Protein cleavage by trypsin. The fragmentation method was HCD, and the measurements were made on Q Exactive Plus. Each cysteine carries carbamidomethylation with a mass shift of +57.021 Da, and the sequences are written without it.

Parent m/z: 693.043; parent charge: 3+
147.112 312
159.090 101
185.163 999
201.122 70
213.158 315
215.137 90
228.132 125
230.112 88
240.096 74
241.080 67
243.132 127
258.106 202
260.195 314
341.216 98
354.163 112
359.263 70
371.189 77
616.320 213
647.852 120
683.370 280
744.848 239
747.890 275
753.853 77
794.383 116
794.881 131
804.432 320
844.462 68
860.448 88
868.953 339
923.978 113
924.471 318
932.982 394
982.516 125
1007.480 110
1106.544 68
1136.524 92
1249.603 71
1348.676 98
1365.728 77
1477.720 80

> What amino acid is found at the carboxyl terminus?
It is lysine (K).

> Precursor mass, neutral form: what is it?
2076.107 Da, found by subtracting 1.00728 from the m/z and multiplying the difference by 3.

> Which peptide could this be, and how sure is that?
IVQELEAFFRGAGWNVIK - 0.99

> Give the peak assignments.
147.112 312 y1
159.090 101 immonium W
185.163 999 a2
201.122 70 n/a
213.158 315 b2
215.137 90 internal EL-CO
228.132 125 internal VQ
230.112 88 internal QE-CO
240.096 74 internal QE-H2O
241.080 67 n/a
243.132 127 internal EL
258.106 202 internal QE
260.195 314 y2
341.216 98 b3
354.163 112 n/a
359.263 70 y3
371.189 77 internal QEL
616.320 213 n/a
647.852 120 y11++
683.370 280 y12++
744.848 239 n/a
747.890 275 y13++
753.853 77 n/a
794.383 116 n/a
794.881 131 n/a
804.432 320 y14++
844.462 68 y8
860.448 88 y15-NH3++
868.953 339 y15++
923.978 113 y16-H2O++
924.471 318 y16-NH3++
932.982 394 y16++
982.516 125 y17++
1007.480 110 n/a
1106.544 68 n/a
1136.524 92 n/a
1249.603 71 n/a
1348.676 98 n/a
1365.728 77 y12
1477.720 80 n/a

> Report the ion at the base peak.
Identity of m/z 185.163: a2 - the first 2 residues (IV), charge 1+, minus CO.

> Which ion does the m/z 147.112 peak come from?
m/z 147.112 is labelled y1, which refers to the last residue (K), charge 1+.

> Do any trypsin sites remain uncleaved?
missed=1; after R10.